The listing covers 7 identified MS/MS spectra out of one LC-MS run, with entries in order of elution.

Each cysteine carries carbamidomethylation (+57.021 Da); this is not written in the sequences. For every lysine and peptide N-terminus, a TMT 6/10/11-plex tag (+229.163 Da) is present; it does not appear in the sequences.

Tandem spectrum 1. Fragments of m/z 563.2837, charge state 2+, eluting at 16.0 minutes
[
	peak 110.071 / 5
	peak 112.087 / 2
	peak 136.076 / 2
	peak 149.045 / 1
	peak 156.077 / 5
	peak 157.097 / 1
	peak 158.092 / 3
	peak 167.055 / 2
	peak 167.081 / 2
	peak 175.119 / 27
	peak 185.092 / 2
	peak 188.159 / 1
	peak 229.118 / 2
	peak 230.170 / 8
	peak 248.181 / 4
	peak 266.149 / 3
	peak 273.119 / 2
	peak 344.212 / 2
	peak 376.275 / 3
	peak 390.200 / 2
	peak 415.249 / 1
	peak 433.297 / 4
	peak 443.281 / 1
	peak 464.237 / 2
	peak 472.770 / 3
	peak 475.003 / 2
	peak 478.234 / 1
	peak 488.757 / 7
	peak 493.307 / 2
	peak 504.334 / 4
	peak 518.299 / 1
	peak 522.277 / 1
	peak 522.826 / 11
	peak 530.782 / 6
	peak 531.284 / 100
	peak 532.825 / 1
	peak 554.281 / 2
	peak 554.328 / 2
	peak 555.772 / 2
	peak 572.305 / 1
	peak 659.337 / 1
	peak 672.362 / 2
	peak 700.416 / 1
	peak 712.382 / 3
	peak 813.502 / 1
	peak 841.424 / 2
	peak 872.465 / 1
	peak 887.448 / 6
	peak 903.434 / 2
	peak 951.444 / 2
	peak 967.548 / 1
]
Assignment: CM(ox)VSLDR
How sure: probable
Not ruled out: none in contention
Peak assignments: y1 (175.119) | b1 (390.200) | b6 (951.444) | y1-NH3 (158.092) | y2-NH3 (273.119) | y5-NH3 (572.305) | b4-CH4SO (659.337) | b6-CH4SO (887.448) | precursor-CH4SO^2 (531.284) | precursor-H2O^2 (554.281) | imm R-NH3 (112.087) | whole tag (230.170)

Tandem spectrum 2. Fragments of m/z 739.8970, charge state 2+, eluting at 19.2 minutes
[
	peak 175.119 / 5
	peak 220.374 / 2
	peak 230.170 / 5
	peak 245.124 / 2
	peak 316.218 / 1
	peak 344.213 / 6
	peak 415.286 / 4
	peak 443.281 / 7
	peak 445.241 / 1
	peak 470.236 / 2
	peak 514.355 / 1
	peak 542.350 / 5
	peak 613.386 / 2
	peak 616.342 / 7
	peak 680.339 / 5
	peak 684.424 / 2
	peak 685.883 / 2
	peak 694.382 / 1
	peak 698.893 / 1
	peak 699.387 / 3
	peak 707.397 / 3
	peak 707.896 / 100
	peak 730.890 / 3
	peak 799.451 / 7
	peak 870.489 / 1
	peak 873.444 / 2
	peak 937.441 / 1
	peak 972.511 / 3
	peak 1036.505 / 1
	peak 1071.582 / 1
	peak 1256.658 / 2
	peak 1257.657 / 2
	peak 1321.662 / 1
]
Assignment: NVVAADAM(ox)TVSR
How sure: secure
Not ruled out: none in contention
Peak assignments: y1 (175.119) | y6 (680.339) | y9 (937.441) | y10 (1036.505) | b1 (344.213) | b2 (443.281) | b3 (542.350) | b4 (613.386) | b5 (684.424) | b6 (799.451) | b7 (870.489) | y2-NH3 (245.124) | y4-NH3 (445.241) | y6-CH4SO (616.342) | y9-CH4SO (873.444) | y10-CH4SO (972.511) | y11-CH4SO (1071.582) | a1 (316.218) | a2 (415.286) | a3 (514.355) | precursor-CH4SO^2 (707.896) | precursor-H2O^2 (730.890) | whole tag (230.170)

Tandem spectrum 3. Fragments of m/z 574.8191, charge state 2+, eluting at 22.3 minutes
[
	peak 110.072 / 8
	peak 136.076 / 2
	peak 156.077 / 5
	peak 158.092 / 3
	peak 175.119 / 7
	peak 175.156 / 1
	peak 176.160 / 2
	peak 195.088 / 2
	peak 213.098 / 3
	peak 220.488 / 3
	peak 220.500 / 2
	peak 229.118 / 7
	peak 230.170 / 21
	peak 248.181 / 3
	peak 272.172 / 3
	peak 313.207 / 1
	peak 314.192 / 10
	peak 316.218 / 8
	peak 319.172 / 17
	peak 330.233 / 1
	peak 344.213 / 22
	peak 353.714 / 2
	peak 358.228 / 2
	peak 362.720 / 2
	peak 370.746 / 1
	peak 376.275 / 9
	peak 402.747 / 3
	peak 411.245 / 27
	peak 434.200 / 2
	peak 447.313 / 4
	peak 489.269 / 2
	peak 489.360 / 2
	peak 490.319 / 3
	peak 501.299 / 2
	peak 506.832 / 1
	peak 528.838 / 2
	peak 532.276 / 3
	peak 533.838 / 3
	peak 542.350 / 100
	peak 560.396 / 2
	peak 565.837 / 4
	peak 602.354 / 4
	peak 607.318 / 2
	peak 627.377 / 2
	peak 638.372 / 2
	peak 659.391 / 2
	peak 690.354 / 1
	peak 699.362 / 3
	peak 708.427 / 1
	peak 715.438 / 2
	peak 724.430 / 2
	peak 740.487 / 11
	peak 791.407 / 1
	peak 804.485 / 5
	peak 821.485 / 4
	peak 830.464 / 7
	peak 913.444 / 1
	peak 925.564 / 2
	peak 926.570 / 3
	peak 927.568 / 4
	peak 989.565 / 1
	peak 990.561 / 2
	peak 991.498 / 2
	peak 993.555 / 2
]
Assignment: QMIIDSGR
How sure: probable
Not ruled out: none in contention
Peak assignments: y1 (175.119) | y3 (319.172) | y4 (434.200) | y7 (791.407) | b1 (358.228) | b2 (489.269) | b3 (602.354) | b4 (715.438) | b5 (830.464) | y1-NH3 (158.092) | a1 (330.233) | whole tag (230.170)

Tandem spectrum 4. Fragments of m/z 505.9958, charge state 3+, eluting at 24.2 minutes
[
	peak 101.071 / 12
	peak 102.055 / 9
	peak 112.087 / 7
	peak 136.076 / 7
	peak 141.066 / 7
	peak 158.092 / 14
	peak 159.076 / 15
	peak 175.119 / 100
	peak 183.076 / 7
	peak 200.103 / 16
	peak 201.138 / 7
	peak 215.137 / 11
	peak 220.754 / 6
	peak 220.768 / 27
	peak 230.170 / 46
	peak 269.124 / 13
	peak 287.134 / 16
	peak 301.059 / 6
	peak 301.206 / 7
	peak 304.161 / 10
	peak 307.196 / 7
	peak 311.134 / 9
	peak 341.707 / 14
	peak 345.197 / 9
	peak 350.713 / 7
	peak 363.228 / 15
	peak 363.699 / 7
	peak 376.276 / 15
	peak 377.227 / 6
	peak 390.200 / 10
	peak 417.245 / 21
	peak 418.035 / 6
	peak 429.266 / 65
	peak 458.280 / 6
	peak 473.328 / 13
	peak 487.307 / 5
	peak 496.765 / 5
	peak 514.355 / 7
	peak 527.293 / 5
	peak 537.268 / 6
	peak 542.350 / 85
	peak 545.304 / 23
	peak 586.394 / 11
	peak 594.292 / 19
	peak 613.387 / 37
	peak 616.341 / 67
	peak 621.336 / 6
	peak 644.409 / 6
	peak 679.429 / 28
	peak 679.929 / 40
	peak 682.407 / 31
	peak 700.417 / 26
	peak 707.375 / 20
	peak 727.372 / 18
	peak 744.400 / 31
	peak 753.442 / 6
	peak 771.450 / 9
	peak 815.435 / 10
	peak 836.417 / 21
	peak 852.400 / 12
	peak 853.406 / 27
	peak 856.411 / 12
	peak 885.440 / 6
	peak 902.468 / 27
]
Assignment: DLVEKPK
How sure: probable
Not ruled out: none in contention
Peak assignments: y1 (376.276) | y2 (473.328) | y6^2 (586.394) | b1 (345.197) | b2 (458.280) | imm E (102.055) | whole tag (230.170)
Looks chimeric with: AQLASAQAQLER, 3+, precursor 505.62. Ions: y1 (175.119) | y2 (304.161) | y3 (417.245) | b2 (429.266) | b3 (542.350) | y4 (545.304) | b4 (613.387) | y5 (616.341) | b5 (700.417) | y6 (744.400) | b6 (771.450) | y7 (815.435) | y8 (902.468)

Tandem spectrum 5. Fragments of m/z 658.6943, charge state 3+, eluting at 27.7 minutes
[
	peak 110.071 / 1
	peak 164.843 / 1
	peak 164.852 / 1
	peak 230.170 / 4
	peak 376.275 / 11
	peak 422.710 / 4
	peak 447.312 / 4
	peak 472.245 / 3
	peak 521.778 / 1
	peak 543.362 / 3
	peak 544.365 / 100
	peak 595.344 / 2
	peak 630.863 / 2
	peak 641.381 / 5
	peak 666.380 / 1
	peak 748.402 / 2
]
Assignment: HYADQVVAIGGEEK
How sure: probable
Not ruled out: none in contention
Peak assignments: y1 (376.275) | y5 (748.402) | b5^2 (422.710) | b6^2 (472.245) | b7^2 (521.778) | imm H (110.071) | whole tag (230.170)

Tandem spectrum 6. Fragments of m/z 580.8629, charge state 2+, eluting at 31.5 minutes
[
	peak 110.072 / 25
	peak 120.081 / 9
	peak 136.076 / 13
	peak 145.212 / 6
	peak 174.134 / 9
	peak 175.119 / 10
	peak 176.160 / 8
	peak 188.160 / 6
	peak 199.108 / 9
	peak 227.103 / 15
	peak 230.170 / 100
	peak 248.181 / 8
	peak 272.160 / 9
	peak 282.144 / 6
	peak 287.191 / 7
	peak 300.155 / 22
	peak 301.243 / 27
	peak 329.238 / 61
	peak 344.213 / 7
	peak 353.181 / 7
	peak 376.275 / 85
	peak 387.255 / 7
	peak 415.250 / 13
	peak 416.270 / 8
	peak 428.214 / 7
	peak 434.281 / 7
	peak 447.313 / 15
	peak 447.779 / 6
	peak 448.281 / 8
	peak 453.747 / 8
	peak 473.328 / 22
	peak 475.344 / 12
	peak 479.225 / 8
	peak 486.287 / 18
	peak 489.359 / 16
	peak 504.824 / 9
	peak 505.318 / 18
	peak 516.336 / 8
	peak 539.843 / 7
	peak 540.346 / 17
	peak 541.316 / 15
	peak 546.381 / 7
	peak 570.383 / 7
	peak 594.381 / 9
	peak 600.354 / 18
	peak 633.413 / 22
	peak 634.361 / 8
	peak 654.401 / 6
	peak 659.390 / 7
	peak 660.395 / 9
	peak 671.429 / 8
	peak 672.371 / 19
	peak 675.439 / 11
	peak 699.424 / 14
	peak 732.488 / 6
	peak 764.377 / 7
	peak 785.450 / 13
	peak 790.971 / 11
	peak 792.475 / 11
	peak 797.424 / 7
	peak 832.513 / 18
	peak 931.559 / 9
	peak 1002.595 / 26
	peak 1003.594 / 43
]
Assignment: GGAAWIK
How sure: secure
Not ruled out: none in contention
Peak assignments: y1 (376.275) | y2 (489.359) | y3 (675.439) | b1 (287.191) | b2 (344.213) | b3 (415.250) | b4 (486.287) | b5 (672.371) | b6 (785.450) | a3 (387.255) | whole tag (230.170)

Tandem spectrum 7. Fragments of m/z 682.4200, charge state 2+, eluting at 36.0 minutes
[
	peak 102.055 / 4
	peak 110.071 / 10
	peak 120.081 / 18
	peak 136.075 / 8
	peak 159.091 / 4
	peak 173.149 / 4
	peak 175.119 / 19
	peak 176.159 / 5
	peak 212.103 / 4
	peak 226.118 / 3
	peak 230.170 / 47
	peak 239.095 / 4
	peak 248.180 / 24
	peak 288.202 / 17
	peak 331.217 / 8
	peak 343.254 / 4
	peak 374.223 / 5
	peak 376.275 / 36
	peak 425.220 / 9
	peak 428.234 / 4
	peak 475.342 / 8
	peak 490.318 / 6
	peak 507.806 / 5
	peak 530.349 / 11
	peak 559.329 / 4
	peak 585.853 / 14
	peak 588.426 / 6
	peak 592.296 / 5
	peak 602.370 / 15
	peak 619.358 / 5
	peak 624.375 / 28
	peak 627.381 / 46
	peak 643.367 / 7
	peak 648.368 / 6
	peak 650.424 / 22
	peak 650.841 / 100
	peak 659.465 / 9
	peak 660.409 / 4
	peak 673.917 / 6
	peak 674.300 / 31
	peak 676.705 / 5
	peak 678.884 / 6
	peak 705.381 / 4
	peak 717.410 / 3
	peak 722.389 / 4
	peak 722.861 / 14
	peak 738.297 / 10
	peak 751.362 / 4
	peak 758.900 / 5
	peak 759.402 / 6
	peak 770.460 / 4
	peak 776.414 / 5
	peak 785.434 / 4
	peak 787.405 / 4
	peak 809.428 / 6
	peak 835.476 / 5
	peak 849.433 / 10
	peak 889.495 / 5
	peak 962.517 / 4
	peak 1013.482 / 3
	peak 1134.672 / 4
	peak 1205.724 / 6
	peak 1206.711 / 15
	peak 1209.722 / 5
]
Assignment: TCTIALVK
How sure: probable
Not ruled out: none in contention
Peak assignments: y1 (376.275) | y2 (475.342) | y3 (588.426) | y4 (659.465) | b1 (331.217) | b3 (592.296) | b4 (705.381) | b5 (776.414) | b6 (889.495) | whole tag (230.170)

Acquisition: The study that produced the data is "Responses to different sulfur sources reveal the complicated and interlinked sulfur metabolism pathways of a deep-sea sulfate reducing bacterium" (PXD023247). Sample origin: Oceanidesulfovibrio marinus. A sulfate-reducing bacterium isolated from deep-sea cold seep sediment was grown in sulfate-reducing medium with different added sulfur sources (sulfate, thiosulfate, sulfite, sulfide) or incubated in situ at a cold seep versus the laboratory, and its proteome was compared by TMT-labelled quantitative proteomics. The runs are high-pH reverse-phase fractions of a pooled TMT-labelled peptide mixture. Experimental condition: run type: fraction series; strain: CS1; material: cells. Proteins were digested with trypsin. Instrument used: Q Exactive Plus. Fragmentation used: HCD.